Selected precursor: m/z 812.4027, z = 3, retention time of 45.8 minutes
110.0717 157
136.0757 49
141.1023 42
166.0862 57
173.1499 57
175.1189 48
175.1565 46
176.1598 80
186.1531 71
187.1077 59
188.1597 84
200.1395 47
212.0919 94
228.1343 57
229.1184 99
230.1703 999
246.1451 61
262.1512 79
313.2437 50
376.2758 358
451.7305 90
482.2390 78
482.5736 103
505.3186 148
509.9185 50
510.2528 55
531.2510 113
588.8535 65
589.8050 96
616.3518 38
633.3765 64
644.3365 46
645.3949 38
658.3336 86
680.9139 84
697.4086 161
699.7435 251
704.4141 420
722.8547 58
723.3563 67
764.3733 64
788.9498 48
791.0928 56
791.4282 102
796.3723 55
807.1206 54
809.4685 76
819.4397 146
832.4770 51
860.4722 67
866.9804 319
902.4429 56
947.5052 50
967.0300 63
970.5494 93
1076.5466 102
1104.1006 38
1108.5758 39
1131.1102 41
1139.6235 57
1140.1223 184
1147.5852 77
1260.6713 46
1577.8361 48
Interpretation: [+229.1629]-TREGNDLYHEM[+15.9949]IESGVINL
Assignment confidence: 75%
Lower-ranked matches: none close
Neutral mass: 2434.186 Da
Fragment matches: 246.1451 [y2+], 451.7305 [b6++], 589.8050 [b8++], 658.3336 [b9++], 722.8547 [b10++], 796.3723 [b11++], 228.1343 [y2-H2O+], 229.1184 [y2-NH3+], 110.0717 [imm(H)], 136.0757 [imm(Y)], 230.1703 [cleaved tag], 723.3563 [b10++ iso1]

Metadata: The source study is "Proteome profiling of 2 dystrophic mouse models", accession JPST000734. Species: Mus musculus. Experimental condition: strain: C57BL/6 background; material: tibialis anterior muscle; health: mixed: healthy and Duchenne muscular dystrophy models; time: 80 weeks of age; multiplexed genotypes: wild type, mdx, mdx52 (3 mice each); fraction: IEF fraction 38. Cleavage enzyme: trypsin. How were the spectra acquired? On Q Exactive, using HCD.